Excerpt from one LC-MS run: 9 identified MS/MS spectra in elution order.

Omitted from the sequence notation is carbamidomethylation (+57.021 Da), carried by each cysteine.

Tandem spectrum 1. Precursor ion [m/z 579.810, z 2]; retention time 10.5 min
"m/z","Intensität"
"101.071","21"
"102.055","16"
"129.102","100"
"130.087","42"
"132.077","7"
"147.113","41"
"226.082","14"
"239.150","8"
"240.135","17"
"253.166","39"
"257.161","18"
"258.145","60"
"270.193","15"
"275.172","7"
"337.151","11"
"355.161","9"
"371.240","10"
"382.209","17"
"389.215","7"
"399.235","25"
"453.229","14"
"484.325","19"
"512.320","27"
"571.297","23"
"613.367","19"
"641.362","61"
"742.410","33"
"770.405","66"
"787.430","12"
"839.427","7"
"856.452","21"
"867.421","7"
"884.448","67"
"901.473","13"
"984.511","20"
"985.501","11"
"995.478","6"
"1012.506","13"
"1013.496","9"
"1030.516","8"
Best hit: LREIEENQK, 0.99
Modified residues: none
Formula: C48H83N15O18
Theoretical neutral mass: 1157.6041 Da
Neutral mass: 1157.605 Da
Peaks accounted for:
101.071 → Q immonium
102.055 → E immonium
129.102 → y1-H2O
130.087 → y1-NH3
147.113 → y1
253.166 → b2-NH3
257.161 → y2-H2O
258.145 → y2-NH3
270.193 → b2
275.172 → y2
371.240 → a3
382.209 → b3-NH3
389.215 → y3
399.235 → b3
484.325 → a4
512.320 → b4
571.297 → precursor-NH3++
613.367 → a5
641.362 → b5
742.410 → a6
770.405 → b6
856.452 → a7
867.421 → b7-NH3
884.448 → b7
984.511 → a8
995.478 → b8-NH3
1012.506 → b8

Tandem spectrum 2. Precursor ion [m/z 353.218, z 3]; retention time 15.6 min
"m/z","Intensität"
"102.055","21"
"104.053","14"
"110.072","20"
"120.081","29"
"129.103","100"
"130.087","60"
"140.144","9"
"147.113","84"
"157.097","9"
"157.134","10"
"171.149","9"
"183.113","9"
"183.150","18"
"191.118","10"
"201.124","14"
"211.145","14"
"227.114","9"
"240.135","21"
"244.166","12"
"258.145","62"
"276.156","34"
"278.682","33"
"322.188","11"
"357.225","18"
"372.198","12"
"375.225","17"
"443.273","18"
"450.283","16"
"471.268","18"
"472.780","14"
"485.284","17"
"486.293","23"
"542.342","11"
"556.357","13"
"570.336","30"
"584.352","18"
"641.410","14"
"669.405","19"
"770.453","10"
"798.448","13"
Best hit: LSRQVVVEK, 0.99
Modified residues: none
Formula: C46H84N14O14
Theoretical neutral mass: 1056.6291 Da
Neutral mass: 1056.632 Da
Peaks accounted for:
102.055 → E immonium
129.103 → y1-H2O
130.087 → y1-NH3
147.113 → y1
183.113 → b2-H2O
201.124 → b2
258.145 → y2-H2O
276.156 → y2
357.225 → b3
372.198 → int. SRQ
375.225 → y3
471.268 → int. SRQV
472.780 → y8++
485.284 → b4
556.357 → a5
584.352 → b5

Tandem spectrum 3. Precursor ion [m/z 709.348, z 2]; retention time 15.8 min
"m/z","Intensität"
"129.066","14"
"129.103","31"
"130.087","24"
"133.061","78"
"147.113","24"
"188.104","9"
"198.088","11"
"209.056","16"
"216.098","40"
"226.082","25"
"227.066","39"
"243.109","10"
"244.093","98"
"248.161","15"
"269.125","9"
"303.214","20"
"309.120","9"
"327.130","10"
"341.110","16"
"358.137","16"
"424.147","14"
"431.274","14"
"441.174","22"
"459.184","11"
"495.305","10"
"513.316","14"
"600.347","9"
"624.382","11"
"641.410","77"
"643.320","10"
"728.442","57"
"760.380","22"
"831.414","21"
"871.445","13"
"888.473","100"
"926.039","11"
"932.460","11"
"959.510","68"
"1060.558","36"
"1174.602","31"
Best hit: DQNTACSPLQRK, 0.99
Modified residues: only the fixed ones
Formula: C56H96N20O21S
Theoretical neutral mass: 1416.6780 Da
Neutral mass: 1416.681 Da
Peaks accounted for:
129.103 → y1-H2O
130.087 → y1-NH3
147.113 → y1
216.098 → a2
226.082 → b2-H2O
227.066 → b2-NH3
243.109 → int. QN
244.093 → b2
303.214 → y2
341.110 → b3-NH3
358.137 → b3
431.274 → y3
441.174 → b4-H2O
459.184 → b4
495.305 → int. PLQR
624.382 → y5-NH3
641.410 → y5
643.320 → y11-NH3++
728.442 → y6
871.445 → y7-NH3
888.473 → y7
959.510 → y8
1060.558 → y9
1174.602 → y10

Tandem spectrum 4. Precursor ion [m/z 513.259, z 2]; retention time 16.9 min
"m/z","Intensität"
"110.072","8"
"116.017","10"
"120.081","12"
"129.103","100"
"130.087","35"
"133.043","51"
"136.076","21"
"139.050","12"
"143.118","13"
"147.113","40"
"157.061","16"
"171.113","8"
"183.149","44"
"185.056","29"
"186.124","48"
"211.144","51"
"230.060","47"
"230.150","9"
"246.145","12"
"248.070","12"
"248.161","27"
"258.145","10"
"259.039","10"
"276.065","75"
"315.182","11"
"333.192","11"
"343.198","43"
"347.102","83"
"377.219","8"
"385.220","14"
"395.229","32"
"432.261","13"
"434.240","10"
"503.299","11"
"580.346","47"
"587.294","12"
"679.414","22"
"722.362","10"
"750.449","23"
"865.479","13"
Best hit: CDAVGKFTK, 0.99
Modified residues: only the fixed ones
Formula: C44H72N12O14S
Theoretical neutral mass: 1024.5012 Da
Neutral mass: 1024.503 Da
Peaks accounted for:
120.081 → F immonium
129.103 → y1-H2O
130.087 → y1-NH3
133.043 → a1
143.118 → int. AV-CO
147.113 → y1
171.113 → int. AV
186.124 → int. GK
230.150 → y2-H2O
248.070 → a2
248.161 → y2
276.065 → b2
333.192 → int. GKF
347.102 → b3
377.219 → y3-H2O
395.229 → y3
432.261 → int. VGKF
434.240 → int. GKFT
580.346 → y5
679.414 → y6
750.449 → y7
865.479 → y8

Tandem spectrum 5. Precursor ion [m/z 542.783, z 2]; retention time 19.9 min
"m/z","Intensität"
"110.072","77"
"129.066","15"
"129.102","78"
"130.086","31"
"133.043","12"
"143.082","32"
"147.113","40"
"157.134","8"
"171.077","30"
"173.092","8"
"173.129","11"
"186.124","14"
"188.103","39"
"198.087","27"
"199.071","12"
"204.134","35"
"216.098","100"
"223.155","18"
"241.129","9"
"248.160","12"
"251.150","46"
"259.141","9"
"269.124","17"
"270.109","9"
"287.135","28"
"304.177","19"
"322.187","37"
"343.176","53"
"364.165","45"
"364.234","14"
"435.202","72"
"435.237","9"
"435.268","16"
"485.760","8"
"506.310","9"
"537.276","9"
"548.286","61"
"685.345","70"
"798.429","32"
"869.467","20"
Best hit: NTALHLACGK, 0.99
Modified residues: only the fixed ones
Formula: C45H77N15O14S
Theoretical neutral mass: 1083.5495 Da
Neutral mass: 1083.551 Da
Peaks accounted for:
110.072 → H immonium
129.102 → y1-H2O
130.086 → y1-NH3
133.043 → C(cam) immonium
147.113 → y1
173.092 → int. TA
186.124 → y2-H2O
188.103 → a2
198.087 → b2-H2O
199.071 → b2-NH3
204.134 → y2
216.098 → b2
223.155 → int. LH-CO
251.150 → int. LH
259.141 → a3
269.124 → b3-H2O
270.109 → b3-NH3
287.135 → b3
322.187 → int. ALH
343.176 → y6++
364.165 → y3
364.234 → int. LHL
435.202 → y4
435.237 → y8++
435.268 → int. ALHL
485.760 → y9++
537.276 → b5
548.286 → y5
685.345 → y6
798.429 → y7
869.467 → y8

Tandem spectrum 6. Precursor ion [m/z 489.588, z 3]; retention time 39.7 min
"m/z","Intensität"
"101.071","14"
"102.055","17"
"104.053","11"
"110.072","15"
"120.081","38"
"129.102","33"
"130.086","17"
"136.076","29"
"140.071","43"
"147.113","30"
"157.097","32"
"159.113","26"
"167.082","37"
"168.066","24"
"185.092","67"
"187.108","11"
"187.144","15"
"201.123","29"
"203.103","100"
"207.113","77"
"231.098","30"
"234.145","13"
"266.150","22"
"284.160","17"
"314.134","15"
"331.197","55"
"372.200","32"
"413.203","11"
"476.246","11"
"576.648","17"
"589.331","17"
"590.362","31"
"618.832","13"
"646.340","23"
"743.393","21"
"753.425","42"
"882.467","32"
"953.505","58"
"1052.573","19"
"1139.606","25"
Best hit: TEPSVAEYTVRSK, 0.99
Modified residues: none
Formula: C63H103N17O23
Theoretical neutral mass: 1465.7413 Da
Neutral mass: 1465.742 Da
Peaks accounted for:
102.055 → E immonium
129.102 → y1-H2O
130.086 → y1-NH3
136.076 → Y immonium
147.113 → y1
203.103 → a2
231.098 → b2
234.145 → y2
266.150 → int. PSV-H2O
284.160 → int. PSV
314.134 → int. EPS
413.203 → int. EPSV
590.362 → y5
618.832 → y11++
753.425 → y6
882.467 → y7
953.505 → y8
1052.573 → y9
1139.606 → y10

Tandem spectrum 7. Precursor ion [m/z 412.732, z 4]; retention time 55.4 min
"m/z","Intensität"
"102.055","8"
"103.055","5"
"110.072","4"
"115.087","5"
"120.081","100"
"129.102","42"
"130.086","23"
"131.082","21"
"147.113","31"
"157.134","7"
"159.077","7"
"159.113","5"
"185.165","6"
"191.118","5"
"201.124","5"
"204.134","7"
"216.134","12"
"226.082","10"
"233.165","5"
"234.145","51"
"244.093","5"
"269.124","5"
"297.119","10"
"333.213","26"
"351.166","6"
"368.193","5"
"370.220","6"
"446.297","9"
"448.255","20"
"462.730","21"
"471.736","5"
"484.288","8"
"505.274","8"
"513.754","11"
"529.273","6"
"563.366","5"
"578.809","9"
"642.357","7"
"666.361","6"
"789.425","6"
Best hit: ENAVKREDLFIVSK, 0.90
Modified residues: none
Formula: C73H122N20O23
Theoretical neutral mass: 1646.8992 Da
Neutral mass: 1646.899 Da
Peaks accounted for:
102.055 → a1
120.081 → F immonium
129.102 → y1-H2O
130.086 → y1-NH3
147.113 → y1
216.134 → y2-H2O
226.082 → b2-H2O
234.145 → y2
244.093 → b2
297.119 → b3-H2O
333.213 → y3
446.297 → y4
462.730 → b8-H2O++
471.736 → b8++
529.273 → int. KRED

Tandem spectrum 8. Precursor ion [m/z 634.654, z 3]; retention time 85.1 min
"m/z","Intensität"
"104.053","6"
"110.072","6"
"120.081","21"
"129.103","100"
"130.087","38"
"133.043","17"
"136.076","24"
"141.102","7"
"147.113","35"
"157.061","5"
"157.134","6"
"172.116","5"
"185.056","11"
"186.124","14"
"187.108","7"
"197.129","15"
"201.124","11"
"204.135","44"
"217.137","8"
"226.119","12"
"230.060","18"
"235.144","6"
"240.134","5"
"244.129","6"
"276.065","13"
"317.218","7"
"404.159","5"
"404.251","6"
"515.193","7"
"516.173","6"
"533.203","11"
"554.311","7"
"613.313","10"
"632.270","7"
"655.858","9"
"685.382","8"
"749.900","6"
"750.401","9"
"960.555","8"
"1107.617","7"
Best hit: CDKEVYFAERVTSLGK, 0.99
Modified residues: only the fixed ones
Formula: C83H132N22O27S
Theoretical neutral mass: 1900.9353 Da
Neutral mass: 1900.940 Da
Peaks accounted for:
120.081 → F immonium
129.103 → y1-H2O
130.087 → y1-NH3
133.043 → a1
136.076 → Y immonium
147.113 → y1
186.124 → y2-H2O
187.108 → y2-NH3
201.124 → int. VT
204.135 → y2
244.129 → int. DK
276.065 → b2
317.218 → y3
404.159 → b3
404.251 → y4
515.193 → b4-H2O
516.173 → b4-NH3
533.203 → b4
554.311 → y10++
632.270 → b5
685.382 → y12++
749.900 → y13++
750.401 → y13++ 13C
960.555 → y9
1107.617 → y10

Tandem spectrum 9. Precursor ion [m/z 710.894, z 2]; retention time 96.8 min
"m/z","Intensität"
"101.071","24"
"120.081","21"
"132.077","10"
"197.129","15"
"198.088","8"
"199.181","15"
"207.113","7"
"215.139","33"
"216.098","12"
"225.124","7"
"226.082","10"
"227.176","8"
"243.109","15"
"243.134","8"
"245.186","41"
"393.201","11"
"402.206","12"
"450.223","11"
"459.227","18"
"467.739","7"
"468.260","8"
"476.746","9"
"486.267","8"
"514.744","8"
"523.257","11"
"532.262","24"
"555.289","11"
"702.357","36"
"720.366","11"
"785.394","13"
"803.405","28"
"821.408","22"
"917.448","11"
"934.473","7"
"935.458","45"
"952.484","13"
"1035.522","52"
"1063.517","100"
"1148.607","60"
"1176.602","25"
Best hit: ELSRSFTNQIIL, 0.99
Modified residues: none
Formula: C63H105N17O20
Theoretical neutral mass: 1419.7722 Da
Neutral mass: 1419.773 Da
Peaks accounted for:
101.071 → Q immonium
120.081 → F immonium
198.088 → int. TN-H2O
215.139 → a2
216.098 → int. TN
225.124 → b2-H2O
227.176 → y2-H2O
243.109 → int. NQ
243.134 → b2
245.186 → y2
402.206 → b7-H2O++
459.227 → b8-H2O++
468.260 → b4-H2O
486.267 → b4
523.257 → b9-H2O++
532.262 → b9++
555.289 → b5-H2O
702.357 → b6-H2O
720.366 → b6
803.405 → b7-H2O
821.408 → b7
917.448 → b8-H2O
935.458 → b8
1035.522 → a9
1063.517 → b9
1148.607 → a10
1176.602 → b10

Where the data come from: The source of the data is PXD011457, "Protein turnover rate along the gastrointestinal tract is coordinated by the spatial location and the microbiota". The sample under study is from Mus musculus. Epithelial cells were lysed in boiling SDS buffer, digested with LysC by FASP and fractionated by SAX into pH fractions. Mucus samples were prepared by FASP with guanidinium chloride. Analysis was by nanoLC-MS/MS on a Q Exactive. Sample conditions: fraction: SAX fraction pH 11. These are HCD spectra.